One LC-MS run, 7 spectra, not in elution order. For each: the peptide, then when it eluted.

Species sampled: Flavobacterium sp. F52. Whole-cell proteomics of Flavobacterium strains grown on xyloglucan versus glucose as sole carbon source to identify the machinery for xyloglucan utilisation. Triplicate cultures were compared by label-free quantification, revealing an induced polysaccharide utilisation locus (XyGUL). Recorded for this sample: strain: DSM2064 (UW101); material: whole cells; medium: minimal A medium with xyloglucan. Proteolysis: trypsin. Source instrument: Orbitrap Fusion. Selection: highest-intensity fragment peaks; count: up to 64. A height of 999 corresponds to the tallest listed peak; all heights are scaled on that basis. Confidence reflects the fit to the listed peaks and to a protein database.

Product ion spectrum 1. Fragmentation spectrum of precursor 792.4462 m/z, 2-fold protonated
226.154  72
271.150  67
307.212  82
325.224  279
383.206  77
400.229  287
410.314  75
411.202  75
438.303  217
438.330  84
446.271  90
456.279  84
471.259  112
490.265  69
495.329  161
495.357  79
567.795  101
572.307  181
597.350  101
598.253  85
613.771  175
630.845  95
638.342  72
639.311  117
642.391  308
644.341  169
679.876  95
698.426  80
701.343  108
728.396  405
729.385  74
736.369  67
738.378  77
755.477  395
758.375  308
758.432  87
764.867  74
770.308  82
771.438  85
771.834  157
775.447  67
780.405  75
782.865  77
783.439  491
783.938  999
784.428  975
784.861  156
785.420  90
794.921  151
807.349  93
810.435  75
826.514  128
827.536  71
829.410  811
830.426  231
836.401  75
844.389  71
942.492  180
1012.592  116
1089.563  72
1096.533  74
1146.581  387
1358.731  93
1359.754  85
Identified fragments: 226.154: b2; 307.212: b3-H2O; 325.224: b3; 383.206: y4-NH3; 400.229: y4; 410.314: a4; 438.303: b4; 471.259: y5; 495.329: b5; 572.307: y6; 642.391: b6; 679.876: y14^2+; 701.343: y7; 728.396: y15^2+; 755.477: b7; 758.375: y8; 783.439: prec-H2O^2+; 783.938: prec-NH3^2+; 826.514: b8; 829.410: y9; 942.492: y10; 1012.592: b10; 1089.563: y11; 1146.581: y12; 1358.731: y14
Suggested sequence: KPVIGFIAGETAPAGR
Chance of being right: 0.99
Elution time: 28.0 minutes

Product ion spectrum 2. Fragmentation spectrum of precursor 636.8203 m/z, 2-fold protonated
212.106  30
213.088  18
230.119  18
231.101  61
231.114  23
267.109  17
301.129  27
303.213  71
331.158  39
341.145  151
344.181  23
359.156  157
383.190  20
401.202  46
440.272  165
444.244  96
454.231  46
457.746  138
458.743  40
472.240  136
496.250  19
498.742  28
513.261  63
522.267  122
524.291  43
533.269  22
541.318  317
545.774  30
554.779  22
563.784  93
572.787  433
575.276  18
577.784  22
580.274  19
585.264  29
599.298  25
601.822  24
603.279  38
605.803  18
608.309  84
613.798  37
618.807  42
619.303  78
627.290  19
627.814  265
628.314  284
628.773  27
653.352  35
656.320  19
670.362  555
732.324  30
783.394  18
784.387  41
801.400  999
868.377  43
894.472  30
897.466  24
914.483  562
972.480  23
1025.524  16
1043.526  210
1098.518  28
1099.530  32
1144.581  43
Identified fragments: 303.213: y2; 331.158: a4; 341.145: b4-H2O; 344.181: int. TEL; 359.156: b4; 401.202: y6^2+; 440.272: y3; 444.244: a5; 454.231: b5-H2O; 457.746: y7^2+; 472.240: b5; 496.250: int. ETHK; 513.261: y8-H2O^2+; 522.267: y8^2+; 524.291: y4-NH3; 541.318: y4; 563.784: y9-H2O^2+; 572.787: y9^2+; 585.264: b6-H2O; 599.298: y10-H2O^2+; 603.279: b6; 608.309: y10^2+; 627.814: prec-H2O^2+; 628.314: prec-NH3^2+; 670.362: y5; 732.324: b7; 783.394: y6-H2O; 801.400: y6; 897.466: y7-NH3; 914.483: y7; 1025.524: y8-H2O; 1043.526: y8; 1098.518: b10; 1099.530: b10 isotope; 1144.581: y9
Suggested sequence: GATELMETHKR
Chance of being right: 0.99
Elution time: 12.4 minutes

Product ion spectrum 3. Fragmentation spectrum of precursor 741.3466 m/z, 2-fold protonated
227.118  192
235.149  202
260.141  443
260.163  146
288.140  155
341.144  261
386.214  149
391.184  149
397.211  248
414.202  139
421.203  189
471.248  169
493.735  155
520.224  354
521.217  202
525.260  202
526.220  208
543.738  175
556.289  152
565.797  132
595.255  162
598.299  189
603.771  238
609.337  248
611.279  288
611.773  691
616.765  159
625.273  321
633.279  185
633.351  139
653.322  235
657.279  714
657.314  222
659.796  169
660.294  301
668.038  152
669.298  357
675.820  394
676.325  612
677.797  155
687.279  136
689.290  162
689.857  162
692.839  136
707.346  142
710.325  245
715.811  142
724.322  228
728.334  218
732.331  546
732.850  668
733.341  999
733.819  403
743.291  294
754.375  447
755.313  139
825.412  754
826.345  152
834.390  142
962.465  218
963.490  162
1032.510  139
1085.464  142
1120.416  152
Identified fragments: 260.141: b2; 391.184: b3; 397.211: y3; 520.224: b4; 525.260: y4; 611.773: y10^2+; 653.322: y5; 657.279: b5; 675.820: y11^2+; 676.325: y11^2+ isotope; 710.325: b6-H2O; 728.334: b6; 732.331: prec-H2O^2+; 754.375: y6; 825.412: y7; 962.465: y8
Suggested sequence: MKMEHATQQYSK
Chance of being right: 0.99
Elution time: 11.0 minutes

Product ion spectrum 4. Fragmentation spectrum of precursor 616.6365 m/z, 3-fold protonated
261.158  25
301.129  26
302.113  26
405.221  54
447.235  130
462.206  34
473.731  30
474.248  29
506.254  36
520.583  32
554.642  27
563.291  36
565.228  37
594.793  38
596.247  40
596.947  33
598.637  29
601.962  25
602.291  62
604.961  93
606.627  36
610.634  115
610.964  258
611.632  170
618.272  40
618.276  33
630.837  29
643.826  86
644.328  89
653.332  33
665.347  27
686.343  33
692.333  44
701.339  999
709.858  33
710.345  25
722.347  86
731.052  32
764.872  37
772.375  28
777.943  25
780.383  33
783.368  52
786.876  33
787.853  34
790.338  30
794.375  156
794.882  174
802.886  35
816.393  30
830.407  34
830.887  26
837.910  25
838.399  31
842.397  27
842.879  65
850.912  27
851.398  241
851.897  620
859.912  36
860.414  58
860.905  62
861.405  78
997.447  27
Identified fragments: 261.158: y2; 301.129: int. WN; 302.113: int. DW; 405.221: b3; 447.235: y3; 473.731: y7^2+; 610.634: prec-H2O^3+; 610.964: prec-NH3^3+; 643.826: b11^2+; 644.328: b11^2+ isotope; 692.333: b12-H2O^2+; 701.339: b12^2+; 722.347: y12^2+; 772.375: y6-H2O; 794.375: b13^2+; 794.882: b13^2+ isotope; 842.397: b14-H2O^2+; 842.879: b14-NH3^2+; 850.912: y14^2+; 851.398: b14^2+
Suggested sequence: FTRPTPSDREVDWNK
Chance of being right: 0.99
Elution time: 18.8 minutes

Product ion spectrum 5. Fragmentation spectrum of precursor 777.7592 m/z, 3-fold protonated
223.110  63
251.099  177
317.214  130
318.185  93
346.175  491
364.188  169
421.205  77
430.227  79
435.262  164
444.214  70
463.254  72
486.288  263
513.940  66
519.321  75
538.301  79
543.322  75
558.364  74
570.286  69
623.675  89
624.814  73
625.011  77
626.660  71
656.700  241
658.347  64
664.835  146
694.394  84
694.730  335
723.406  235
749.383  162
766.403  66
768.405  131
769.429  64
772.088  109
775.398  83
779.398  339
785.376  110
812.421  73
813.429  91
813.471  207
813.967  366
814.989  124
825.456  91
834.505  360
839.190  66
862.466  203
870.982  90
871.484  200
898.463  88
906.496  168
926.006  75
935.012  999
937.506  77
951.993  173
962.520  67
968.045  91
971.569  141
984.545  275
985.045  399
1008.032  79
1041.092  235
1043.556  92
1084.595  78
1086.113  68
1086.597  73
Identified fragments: 223.110: a2; 251.099: b2; 317.214: y3; 346.175: b3-H2O; 364.188: b3; 463.254: b4; 486.288: y8^2+; 558.364: y5; 656.700: y18^3+; 694.394: y19^3+; 723.406: y20^3+; 749.383: b14^2+; 772.088: prec-NH3^3+; 813.471: y14^2+; 813.967: y14^2+ isotope; 834.505: y7; 862.466: y15-NH3^2+; 870.982: y15^2+; 906.496: y16^2+; 926.006: y17-H2O^2+; 935.012: y17^2+; 971.569: y8; 984.545: y18^2+; 985.045: y18^2+ isotope; 1008.032: b18^2+; 1041.092: y19^2+; 1043.556: b19^2+; 1084.595: y20^2+
Suggested sequence: YSLVGADGKENLIHYIQLAVK
Chance of being right: 0.99
Elution time: 41.3 minutes

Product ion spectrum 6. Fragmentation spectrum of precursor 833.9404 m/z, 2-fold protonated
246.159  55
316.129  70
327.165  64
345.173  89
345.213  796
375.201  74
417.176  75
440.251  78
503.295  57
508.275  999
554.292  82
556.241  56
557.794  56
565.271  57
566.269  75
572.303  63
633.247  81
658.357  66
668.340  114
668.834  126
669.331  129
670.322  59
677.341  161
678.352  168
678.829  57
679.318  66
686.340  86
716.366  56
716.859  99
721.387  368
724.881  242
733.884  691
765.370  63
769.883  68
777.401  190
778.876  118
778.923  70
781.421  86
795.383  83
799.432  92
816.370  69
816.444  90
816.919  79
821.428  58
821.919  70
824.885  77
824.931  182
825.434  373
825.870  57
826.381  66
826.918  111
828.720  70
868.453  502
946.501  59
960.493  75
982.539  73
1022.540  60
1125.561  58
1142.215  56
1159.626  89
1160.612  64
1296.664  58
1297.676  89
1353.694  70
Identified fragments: 345.173: int. SIGS; 345.213: y3; 375.201: int. NLF; 440.251: b5-H2O; 508.275: y4; 554.292: b6-H2O; 572.303: b6; 668.340: b7-H2O; 668.834: y12-NH3^2+; 669.331: b7-NH3; 677.341: y12^2+; 686.340: b7; 721.387: y6; 724.881: y13-H2O^2+; 733.884: y13^2+; 777.401: y14^2+; 781.421: b8-H2O; 799.432: b8; 824.931: prec-H2O^2+; 825.434: prec-NH3^2+; 868.453: y7; 946.501: b9; 1159.626: b11; 1296.664: y11; 1297.676: y11 isotope; 1353.694: y12
Suggested sequence: LSIGSNNLFNVYPTK
Chance of being right: 0.99
Elution time: 39.5 minutes

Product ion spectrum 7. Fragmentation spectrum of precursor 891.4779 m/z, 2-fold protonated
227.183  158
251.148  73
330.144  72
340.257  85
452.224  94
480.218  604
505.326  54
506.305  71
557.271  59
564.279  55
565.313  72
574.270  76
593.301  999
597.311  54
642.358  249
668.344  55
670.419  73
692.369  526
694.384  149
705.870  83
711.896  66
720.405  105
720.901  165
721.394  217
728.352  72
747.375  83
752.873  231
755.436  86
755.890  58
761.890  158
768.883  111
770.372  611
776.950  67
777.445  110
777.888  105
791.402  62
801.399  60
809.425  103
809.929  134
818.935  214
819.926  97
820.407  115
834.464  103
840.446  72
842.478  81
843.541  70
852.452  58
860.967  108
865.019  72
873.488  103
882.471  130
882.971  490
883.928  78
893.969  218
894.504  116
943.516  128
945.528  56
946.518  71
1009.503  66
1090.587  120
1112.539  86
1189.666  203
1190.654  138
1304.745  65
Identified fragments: 251.148: int. LH; 452.224: a4; 480.218: b4; 565.313: a5; 593.301: b5; 642.358: y6; 692.369: b6; 711.896: y13-NH3^2+; 720.405: y13^2+; 720.901: y13^2+ isotope; 752.873: b14-H2O^2+; 755.436: y7; 761.890: b14^2+; 776.950: y14^2+; 777.445: y14^2+ isotope; 809.425: b15-H2O^2+; 809.929: b15-NH3^2+; 842.478: y8; 882.471: prec-H2O^2+; 882.971: prec-NH3^2+; 943.516: y9; 1009.503: b9-H2O; 1090.587: y10; 1189.666: y11
Suggested sequence: DNLHIVFTSLHGTSIK
Chance of being right: 0.99
Elution time: 32.9 minutes